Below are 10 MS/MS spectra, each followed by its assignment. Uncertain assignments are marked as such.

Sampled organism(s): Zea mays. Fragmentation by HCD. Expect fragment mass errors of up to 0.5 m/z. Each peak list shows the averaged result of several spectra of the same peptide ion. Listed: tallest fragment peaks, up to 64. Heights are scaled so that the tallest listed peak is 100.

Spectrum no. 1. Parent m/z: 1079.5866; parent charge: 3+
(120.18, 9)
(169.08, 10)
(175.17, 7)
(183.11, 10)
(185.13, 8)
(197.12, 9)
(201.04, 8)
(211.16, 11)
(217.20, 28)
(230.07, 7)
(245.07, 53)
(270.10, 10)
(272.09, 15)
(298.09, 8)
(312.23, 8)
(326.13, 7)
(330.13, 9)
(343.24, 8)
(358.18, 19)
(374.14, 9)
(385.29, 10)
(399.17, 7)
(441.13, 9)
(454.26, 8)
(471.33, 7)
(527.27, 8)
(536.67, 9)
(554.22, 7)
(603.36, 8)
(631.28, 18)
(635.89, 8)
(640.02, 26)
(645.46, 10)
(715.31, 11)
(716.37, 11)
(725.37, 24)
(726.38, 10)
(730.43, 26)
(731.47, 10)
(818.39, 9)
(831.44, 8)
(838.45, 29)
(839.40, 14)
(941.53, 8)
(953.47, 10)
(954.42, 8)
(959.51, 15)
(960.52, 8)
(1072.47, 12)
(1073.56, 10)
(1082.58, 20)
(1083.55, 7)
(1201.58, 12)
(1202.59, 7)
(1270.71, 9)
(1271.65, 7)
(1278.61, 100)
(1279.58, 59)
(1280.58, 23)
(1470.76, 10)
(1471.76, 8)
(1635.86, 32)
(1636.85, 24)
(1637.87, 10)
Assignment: PLYSGLVTQLESLSIPFIPVEDLPNELPR (confident)
Modified residues: none
Theoretical neutral mass: 3235.7380 Da
Explained intensity: 64%
Fragment assignments:
(120.18, 9) = imm F
(169.08, 10) = ?
(175.17, 7) = y1
(183.11, 10) = a2
(185.13, 8) = ?
(197.12, 9) = ?
(201.04, 8) = ?
(211.16, 11) = b2
(217.20, 28) = ?
(230.07, 7) = ?
(245.07, 53) = ?
(270.10, 10) = ?
(272.09, 15) = y2
(298.09, 8) = ?
(312.23, 8) = ?
(326.13, 7) = ?
(330.13, 9) = ?
(343.24, 8) = ?
(358.18, 19) = ?
(374.14, 9) = b3
(385.29, 10) = y3
(399.17, 7) = ?
(441.13, 9) = ?
(454.26, 8) = ?
(471.33, 7) = ?
(527.27, 8) = ?
(536.67, 9) = ?
(554.22, 7) = ?
(603.36, 8) = a6
(631.28, 18) = b6
(635.89, 8) = ?
(640.02, 26) = y11²⁺
(645.46, 10) = ?
(715.31, 11) = ?
(716.37, 11) = ?
(725.37, 24) = y6
(726.38, 10) = y6+i
(730.43, 26) = b7
(731.47, 10) = b7+i
(818.39, 9) = y14²⁺
(831.44, 8) = b8
(838.45, 29) = y7
(839.40, 14) = y7+i
(941.53, 8) = b9-H2O
(953.47, 10) = y8
(954.42, 8) = ?
(959.51, 15) = b9
(960.52, 8) = b9+i
(1072.47, 12) = b10
(1073.56, 10) = b10+i
(1082.58, 20) = y9
(1083.55, 7) = y9+i
(1201.58, 12) = b11
(1202.59, 7) = b11+i
(1270.71, 9) = b12-H2O
(1271.65, 7) = ?
(1278.61, 100) = y11
(1279.58, 59) = y11+i
(1280.58, 23) = ?
(1470.76, 10) = b14-H2O
(1471.76, 8) = ?
(1635.86, 32) = y14
(1636.85, 24) = y14+i
(1637.87, 10) = ?

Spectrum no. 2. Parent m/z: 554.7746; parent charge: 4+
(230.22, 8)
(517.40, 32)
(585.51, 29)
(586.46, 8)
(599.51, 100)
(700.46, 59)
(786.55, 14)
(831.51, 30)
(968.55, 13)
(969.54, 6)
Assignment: LRESVDMHDNFDQIGLAQK (probable)
Modified residues: none
Theoretical neutral mass: 2215.0692 Da
Explained intensity: 85%
Fragment assignments:
(230.22, 8) = y4²⁺
(517.40, 32) = ?
(585.51, 29) = b5
(586.46, 8) = b5+i
(599.51, 100) = b10²⁺
(700.46, 59) = b6
(786.55, 14) = ?
(831.51, 30) = b7
(968.55, 13) = b8
(969.54, 6) = b8+i

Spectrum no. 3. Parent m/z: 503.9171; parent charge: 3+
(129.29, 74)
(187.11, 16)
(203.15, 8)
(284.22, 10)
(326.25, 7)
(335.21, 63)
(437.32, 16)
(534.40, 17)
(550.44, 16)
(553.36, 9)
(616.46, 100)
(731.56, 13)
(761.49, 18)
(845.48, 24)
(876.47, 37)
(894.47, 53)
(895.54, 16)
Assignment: N[Deamidated]GEIHLNDPLAMGK (probable)
Modified residues: deamidation on N1
Theoretical neutral mass: 1508.7293 Da
Explained intensity: 90%
Fragment assignments:
(129.29, 74) = y1-H2O
(187.11, 16) = y2-NH3
(203.15, 8) = y4²⁺
(284.22, 10) = b3-H2O
(326.25, 7) = ?
(335.21, 63) = y3
(437.32, 16) = ?
(534.40, 17) = b5-H2O
(550.44, 16) = ?
(553.36, 9) = ?
(616.46, 100) = y6
(731.56, 13) = y7
(761.49, 18) = b7-H2O
(845.48, 24) = y8
(876.47, 37) = b8-H2O
(894.47, 53) = b8
(895.54, 16) = b8+i

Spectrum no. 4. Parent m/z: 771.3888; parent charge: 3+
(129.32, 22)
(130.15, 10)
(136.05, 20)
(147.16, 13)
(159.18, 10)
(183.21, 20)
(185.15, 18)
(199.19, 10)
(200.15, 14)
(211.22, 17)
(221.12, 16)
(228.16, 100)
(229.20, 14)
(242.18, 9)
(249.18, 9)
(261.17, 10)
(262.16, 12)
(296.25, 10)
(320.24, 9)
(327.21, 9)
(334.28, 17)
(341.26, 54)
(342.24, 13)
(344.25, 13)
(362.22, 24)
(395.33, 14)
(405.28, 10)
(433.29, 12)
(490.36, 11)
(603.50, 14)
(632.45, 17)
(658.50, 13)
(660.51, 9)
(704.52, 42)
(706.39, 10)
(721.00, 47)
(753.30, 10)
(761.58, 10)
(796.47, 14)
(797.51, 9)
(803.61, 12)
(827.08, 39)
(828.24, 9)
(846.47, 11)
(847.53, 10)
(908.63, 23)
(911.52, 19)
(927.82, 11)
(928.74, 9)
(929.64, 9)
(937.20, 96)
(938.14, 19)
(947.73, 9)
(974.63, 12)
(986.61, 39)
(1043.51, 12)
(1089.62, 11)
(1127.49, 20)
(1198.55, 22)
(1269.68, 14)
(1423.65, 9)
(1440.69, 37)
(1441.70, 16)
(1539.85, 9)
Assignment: LNLVGYLVGNAATDDRYDTGGK (confident)
Modified residues: none
Theoretical neutral mass: 2311.1444 Da
Explained intensity: 59%
Fragment assignments:
(129.32, 22) = ?
(130.15, 10) = ?
(136.05, 20) = imm Y
(147.16, 13) = y1
(159.18, 10) = ?
(183.21, 20) = ?
(185.15, 18) = ?
(199.19, 10) = ?
(200.15, 14) = a2
(211.22, 17) = b2-NH3
(221.12, 16) = ?
(228.16, 100) = b2
(229.20, 14) = ?
(242.18, 9) = ?
(249.18, 9) = ?
(261.17, 10) = y3
(262.16, 12) = ?
(296.25, 10) = ?
(320.24, 9) = ?
(327.21, 9) = ?
(334.28, 17) = ?
(341.26, 54) = b3
(342.24, 13) = ?
(344.25, 13) = y4-H2O
(362.22, 24) = y4
(395.33, 14) = ?
(405.28, 10) = ?
(433.29, 12) = ?
(490.36, 11) = ?
(603.50, 14) = ?
(632.45, 17) = a6
(658.50, 13) = ?
(660.51, 9) = b6
(704.52, 42) = ?
(706.39, 10) = ?
(721.00, 47) = y14²⁺
(753.30, 10) = ?
(761.58, 10) = ?
(796.47, 14) = y7
(797.51, 9) = ?
(803.61, 12) = ?
(827.08, 39) = y16²⁺
(828.24, 9) = ?
(846.47, 11) = ?
(847.53, 10) = ?
(908.63, 23) = y17²⁺
(911.52, 19) = y8 or b9-H2O
(927.82, 11) = ?
(928.74, 9) = ?
(929.64, 9) = ?
(937.20, 96) = y18²⁺
(938.14, 19) = ?
(947.73, 9) = ?
(974.63, 12) = ?
(986.61, 39) = y19²⁺
(1043.51, 12) = y20²⁺ or b10
(1089.62, 11) = ?
(1127.49, 20) = y10
(1198.55, 22) = y11
(1269.68, 14) = y12
(1423.65, 9) = y14-NH3
(1440.69, 37) = y14
(1441.70, 16) = y14+i
(1539.85, 9) = y15

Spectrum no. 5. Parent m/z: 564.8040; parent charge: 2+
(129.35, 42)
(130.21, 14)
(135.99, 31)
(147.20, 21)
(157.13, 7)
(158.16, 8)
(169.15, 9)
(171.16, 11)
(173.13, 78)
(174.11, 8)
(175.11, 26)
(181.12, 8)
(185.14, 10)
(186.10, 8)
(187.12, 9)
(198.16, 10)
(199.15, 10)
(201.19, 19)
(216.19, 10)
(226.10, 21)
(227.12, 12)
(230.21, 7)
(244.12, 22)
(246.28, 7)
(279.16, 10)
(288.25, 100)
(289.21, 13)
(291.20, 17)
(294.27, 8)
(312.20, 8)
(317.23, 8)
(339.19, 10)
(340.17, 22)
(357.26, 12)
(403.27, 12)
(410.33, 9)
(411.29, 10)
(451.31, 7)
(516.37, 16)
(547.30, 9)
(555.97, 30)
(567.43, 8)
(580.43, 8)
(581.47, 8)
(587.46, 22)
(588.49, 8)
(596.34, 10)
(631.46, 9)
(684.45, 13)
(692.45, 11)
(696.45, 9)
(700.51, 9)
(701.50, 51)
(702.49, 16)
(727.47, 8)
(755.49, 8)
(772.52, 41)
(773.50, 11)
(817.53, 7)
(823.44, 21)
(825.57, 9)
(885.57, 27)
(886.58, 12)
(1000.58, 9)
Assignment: QDLANALDIR (confident)
Modified residues: none
Theoretical neutral mass: 1127.5935 Da
Explained intensity: 55%
Fragment assignments:
(129.35, 42) = ?
(130.21, 14) = ?
(135.99, 31) = ?
(147.20, 21) = ?
(157.13, 7) = y1-H2O
(158.16, 8) = y1-NH3
(169.15, 9) = ?
(171.16, 11) = ?
(173.13, 78) = ?
(174.11, 8) = ?
(175.11, 26) = y1
(181.12, 8) = ?
(185.14, 10) = ?
(186.10, 8) = ?
(187.12, 9) = ?
(198.16, 10) = ?
(199.15, 10) = ?
(201.19, 19) = ?
(216.19, 10) = a2
(226.10, 21) = b2-H2O
(227.12, 12) = ?
(230.21, 7) = ?
(244.12, 22) = b2
(246.28, 7) = ?
(279.16, 10) = ?
(288.25, 100) = y2
(289.21, 13) = ?
(291.20, 17) = ?
(294.27, 8) = y5²⁺
(312.20, 8) = ?
(317.23, 8) = ?
(339.19, 10) = b3-H2O
(340.17, 22) = b3-NH3
(357.26, 12) = b3
(403.27, 12) = y3
(410.33, 9) = b4-H2O
(411.29, 10) = b4-NH3
(451.31, 7) = ?
(516.37, 16) = y4
(547.30, 9) = ?
(555.97, 30) = precursor-H2O²⁺
(567.43, 8) = ?
(580.43, 8) = ?
(581.47, 8) = ?
(587.46, 22) = y5
(588.49, 8) = y5+i
(596.34, 10) = b6-NH3
(631.46, 9) = ?
(684.45, 13) = y6-NH3
(692.45, 11) = ?
(696.45, 9) = ?
(700.51, 9) = ?
(701.50, 51) = y6
(702.49, 16) = y6+i
(727.47, 8) = ?
(755.49, 8) = y7-NH3
(772.52, 41) = y7
(773.50, 11) = y7+i
(817.53, 7) = ?
(823.44, 21) = b8-H2O
(825.57, 9) = ?
(885.57, 27) = y8
(886.58, 12) = y8+i
(1000.58, 9) = y9

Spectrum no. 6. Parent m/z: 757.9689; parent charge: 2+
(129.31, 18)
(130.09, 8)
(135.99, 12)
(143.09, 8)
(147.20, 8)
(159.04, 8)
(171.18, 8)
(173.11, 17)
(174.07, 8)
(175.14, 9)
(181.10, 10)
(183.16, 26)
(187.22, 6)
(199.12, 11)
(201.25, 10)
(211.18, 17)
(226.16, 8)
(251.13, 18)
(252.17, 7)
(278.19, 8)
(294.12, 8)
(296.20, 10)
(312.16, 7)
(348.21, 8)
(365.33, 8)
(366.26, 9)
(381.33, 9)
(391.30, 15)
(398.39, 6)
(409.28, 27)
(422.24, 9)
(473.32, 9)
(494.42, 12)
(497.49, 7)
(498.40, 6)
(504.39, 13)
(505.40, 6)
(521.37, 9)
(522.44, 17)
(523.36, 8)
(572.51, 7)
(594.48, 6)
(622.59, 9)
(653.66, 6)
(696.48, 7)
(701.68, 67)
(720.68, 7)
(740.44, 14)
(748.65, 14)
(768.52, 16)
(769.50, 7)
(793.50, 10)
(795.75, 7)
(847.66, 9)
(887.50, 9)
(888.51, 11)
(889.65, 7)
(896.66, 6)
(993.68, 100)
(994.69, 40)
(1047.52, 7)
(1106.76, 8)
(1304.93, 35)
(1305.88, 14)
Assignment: LPPTIPGAPVVGGLVK (confident)
Modified residues: none
Theoretical neutral mass: 1513.9232 Da
Explained intensity: 56%
Fragment assignments:
(129.31, 18) = ?
(130.09, 8) = ?
(135.99, 12) = ?
(143.09, 8) = ?
(147.20, 8) = y1
(159.04, 8) = ?
(171.18, 8) = ?
(173.11, 17) = ?
(174.07, 8) = ?
(175.14, 9) = ?
(181.10, 10) = ?
(183.16, 26) = a2
(187.22, 6) = ?
(199.12, 11) = ?
(201.25, 10) = ?
(211.18, 17) = b2
(226.16, 8) = ?
(251.13, 18) = ?
(252.17, 7) = ?
(278.19, 8) = ?
(294.12, 8) = ?
(296.20, 10) = ?
(312.16, 7) = ?
(348.21, 8) = ?
(365.33, 8) = ?
(366.26, 9) = ?
(381.33, 9) = a4
(391.30, 15) = b4-H2O
(398.39, 6) = y4-H2O
(409.28, 27) = b4
(422.24, 9) = ?
(473.32, 9) = y5
(494.42, 12) = a5
(497.49, 7) = y11²⁺
(498.40, 6) = ?
(504.39, 13) = b5-H2O
(505.40, 6) = ?
(521.37, 9) = ?
(522.44, 17) = b5
(523.36, 8) = b5+i
(572.51, 7) = y6
(594.48, 6) = ?
(622.59, 9) = ?
(653.66, 6) = ?
(696.48, 7) = ?
(701.68, 67) = y15²⁺
(720.68, 7) = ?
(740.44, 14) = ?
(748.65, 14) = ?
(768.52, 16) = y8
(769.50, 7) = y8+i
(793.50, 10) = ?
(795.75, 7) = ?
(847.66, 9) = ?
(887.50, 9) = ?
(888.51, 11) = ?
(889.65, 7) = ?
(896.66, 6) = y10
(993.68, 100) = y11
(994.69, 40) = y11+i
(1047.52, 7) = ?
(1106.76, 8) = y12
(1304.93, 35) = y14
(1305.88, 14) = y14+i

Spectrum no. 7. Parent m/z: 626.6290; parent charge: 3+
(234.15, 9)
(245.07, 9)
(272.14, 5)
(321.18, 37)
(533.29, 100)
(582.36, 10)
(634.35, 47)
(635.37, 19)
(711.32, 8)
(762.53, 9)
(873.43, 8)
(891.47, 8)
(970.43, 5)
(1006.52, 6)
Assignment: QKQELTSGDEQTPDSSK (probable)
Modified residues: none
Theoretical neutral mass: 1876.8650 Da
Explained intensity: 91%
Fragment assignments:
(234.15, 9) = y2
(245.07, 9) = ?
(272.14, 5) = ?
(321.18, 37) = y3
(533.29, 100) = y5
(582.36, 10) = ?
(634.35, 47) = y6
(635.37, 19) = y6+i
(711.32, 8) = b6-NH3
(762.53, 9) = y7
(873.43, 8) = y8-H2O
(891.47, 8) = y8
(970.43, 5) = b9-NH3
(1006.52, 6) = y9

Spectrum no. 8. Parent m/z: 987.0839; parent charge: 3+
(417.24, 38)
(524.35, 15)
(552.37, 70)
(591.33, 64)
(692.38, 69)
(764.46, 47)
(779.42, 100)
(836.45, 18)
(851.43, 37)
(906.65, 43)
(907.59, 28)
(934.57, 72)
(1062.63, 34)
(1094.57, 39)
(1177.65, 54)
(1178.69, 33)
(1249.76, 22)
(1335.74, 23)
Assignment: LRPGQPDAVQDASTS[Phospho]DM[Oxidation]EDASTSSGGQR (possible) or LRPGQPDAVQDAS[Phospho]TSDM[Oxidation]EDASTSSGGQR (unlikely) or LRPGQPDAVQDAST[Phospho]SDM[Oxidation]EDASTSSGGQR (unlikely)
Localization is not certain.
Fragment assignments (first sequence):
(417.24, 38) = y4
(524.35, 15) = a5
(552.37, 70) = b5
(591.33, 64) = y6
(692.38, 69) = y7
(764.46, 47) = b7
(779.42, 100) = y8
(836.45, 18) = ?
(851.43, 37) = ?
(906.65, 43) = ?
(907.59, 28) = ?
(934.57, 72) = b9
(1062.63, 34) = b10
(1094.57, 39) = y11
(1177.65, 54) = b11
(1178.69, 33) = b11+i
(1249.76, 22) = ?
(1335.74, 23) = b13

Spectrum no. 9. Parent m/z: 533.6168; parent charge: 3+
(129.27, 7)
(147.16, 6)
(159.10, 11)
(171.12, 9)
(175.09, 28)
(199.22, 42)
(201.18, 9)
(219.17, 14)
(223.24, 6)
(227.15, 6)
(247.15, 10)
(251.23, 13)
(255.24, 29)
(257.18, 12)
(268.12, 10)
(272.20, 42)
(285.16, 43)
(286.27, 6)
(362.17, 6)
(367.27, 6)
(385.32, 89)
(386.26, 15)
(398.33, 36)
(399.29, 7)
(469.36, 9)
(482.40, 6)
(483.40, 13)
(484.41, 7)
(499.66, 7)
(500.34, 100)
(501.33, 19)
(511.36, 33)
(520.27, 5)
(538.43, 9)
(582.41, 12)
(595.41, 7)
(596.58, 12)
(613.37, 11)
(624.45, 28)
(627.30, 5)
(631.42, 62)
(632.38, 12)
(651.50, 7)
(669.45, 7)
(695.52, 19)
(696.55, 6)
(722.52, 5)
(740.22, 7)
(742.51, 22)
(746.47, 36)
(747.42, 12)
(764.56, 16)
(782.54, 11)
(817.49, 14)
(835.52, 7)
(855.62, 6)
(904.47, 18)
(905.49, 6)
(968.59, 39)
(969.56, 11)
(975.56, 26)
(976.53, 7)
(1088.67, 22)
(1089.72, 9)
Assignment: LIFHLASADMDLPR (confident)
Modified residues: none
Theoretical neutral mass: 1597.8286 Da
Explained intensity: 69%
Fragment assignments:
(129.27, 7) = ?
(147.16, 6) = ?
(159.10, 11) = ?
(171.12, 9) = ?
(175.09, 28) = y1
(199.22, 42) = a2
(201.18, 9) = ?
(219.17, 14) = ?
(223.24, 6) = ?
(227.15, 6) = b2
(247.15, 10) = ?
(251.23, 13) = ?
(255.24, 29) = y2-NH3
(257.18, 12) = ?
(268.12, 10) = ?
(272.20, 42) = y2
(285.16, 43) = ?
(286.27, 6) = ?
(362.17, 6) = ?
(367.27, 6) = y3-H2O
(385.32, 89) = y3
(386.26, 15) = y3+i
(398.33, 36) = ?
(399.29, 7) = ?
(469.36, 9) = ?
(482.40, 6) = y4-H2O
(483.40, 13) = a4 or y4-NH3
(484.41, 7) = ?
(499.66, 7) = ?
(500.34, 100) = y4
(501.33, 19) = y4+i
(511.36, 33) = b4
(520.27, 5) = ?
(538.43, 9) = ?
(582.41, 12) = ?
(595.41, 7) = ?
(596.58, 12) = ?
(613.37, 11) = y11²⁺ or y5-H2O
(624.45, 28) = b5
(627.30, 5) = ?
(631.42, 62) = y5
(632.38, 12) = y5+i
(651.50, 7) = ?
(669.45, 7) = ?
(695.52, 19) = b6
(696.55, 6) = b6+i
(722.52, 5) = ?
(740.22, 7) = ?
(742.51, 22) = ?
(746.47, 36) = y6
(747.42, 12) = y6+i
(764.56, 16) = ?
(782.54, 11) = b7
(817.49, 14) = y7
(835.52, 7) = b8-H2O
(855.62, 6) = ?
(904.47, 18) = y8
(905.49, 6) = y8+i
(968.59, 39) = b9
(969.56, 11) = b9+i
(975.56, 26) = y9
(976.53, 7) = y9+i
(1088.67, 22) = y10
(1089.72, 9) = y10+i

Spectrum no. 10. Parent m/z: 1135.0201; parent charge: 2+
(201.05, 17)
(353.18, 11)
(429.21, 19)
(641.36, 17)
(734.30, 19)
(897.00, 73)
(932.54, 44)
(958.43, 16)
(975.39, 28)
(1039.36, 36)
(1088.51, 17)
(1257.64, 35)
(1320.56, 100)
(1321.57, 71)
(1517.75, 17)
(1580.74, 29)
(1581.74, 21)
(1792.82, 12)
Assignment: LYEAPDPYPALASM[Oxidation]TDQDQK (probable)
Modified residues: oxidation on M14
Theoretical neutral mass: 2268.0256 Da
Explained intensity: 72%
Fragment assignments:
(201.05, 17) = ?
(353.18, 11) = ?
(429.21, 19) = ?
(641.36, 17) = ?
(734.30, 19) = y6
(897.00, 73) = y16²⁺
(932.54, 44) = y17²⁺
(958.43, 16) = ?
(975.39, 28) = ?
(1039.36, 36) = y9
(1088.51, 17) = ?
(1257.64, 35) = ?
(1320.56, 100) = y12
(1321.57, 71) = y12+i
(1517.75, 17) = b14-H2O
(1580.74, 29) = y14
(1581.74, 21) = y14+i
(1792.82, 12) = y16